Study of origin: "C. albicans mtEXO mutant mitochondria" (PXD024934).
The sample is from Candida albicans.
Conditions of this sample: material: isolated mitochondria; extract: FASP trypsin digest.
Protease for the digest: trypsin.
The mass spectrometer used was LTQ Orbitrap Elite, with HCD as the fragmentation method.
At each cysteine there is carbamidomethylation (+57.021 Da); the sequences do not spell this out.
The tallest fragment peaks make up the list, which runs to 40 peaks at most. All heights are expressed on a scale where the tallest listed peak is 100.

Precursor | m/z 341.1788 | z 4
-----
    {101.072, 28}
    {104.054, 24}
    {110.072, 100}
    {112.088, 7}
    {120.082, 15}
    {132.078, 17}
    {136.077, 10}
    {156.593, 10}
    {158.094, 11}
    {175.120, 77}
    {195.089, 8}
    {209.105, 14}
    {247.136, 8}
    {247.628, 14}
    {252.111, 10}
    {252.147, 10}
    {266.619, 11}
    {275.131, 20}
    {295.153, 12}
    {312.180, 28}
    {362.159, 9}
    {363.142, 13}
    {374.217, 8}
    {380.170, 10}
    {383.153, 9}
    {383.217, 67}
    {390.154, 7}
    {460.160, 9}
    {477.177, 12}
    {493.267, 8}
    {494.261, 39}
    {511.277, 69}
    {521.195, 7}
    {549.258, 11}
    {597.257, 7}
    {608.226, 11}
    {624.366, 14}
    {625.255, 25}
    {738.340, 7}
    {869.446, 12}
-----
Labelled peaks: y1 +R at 175.120 | y2 +H at 312.180 | y2++ at 156.593 | y3 +A at 383.217 | y4 +Q at 511.277 | y5 +I at 624.366 | y8 +GGM at 869.446 | b7 at 738.340 | y1-NH3 at 158.094 | y2-NH3 at 295.153 | y4-H2O at 493.267 | y4-NH3++ at 247.628 | int(HG) at 195.089 | int(AH) at 209.105 | int(HGG) at 252.111 | int(NQH) at 380.170 | int(HGGM) at 383.153 | Imm-Q at 101.072 | Imm-M at 104.054 | Imm-H at 110.072 | Imm-R-NH3 at 112.088
Candidate sequences:
1. INQHGGMIQAHR (0.99)
PTMs: none
Error: +5.8 ppm
Matched intensity: 68%
Bond coverage: 6 of 11
From protein: Glucose-signaling factor 2 (CAALFM_C100210CA, A0A1D8PC56)
Organism: Candida albicans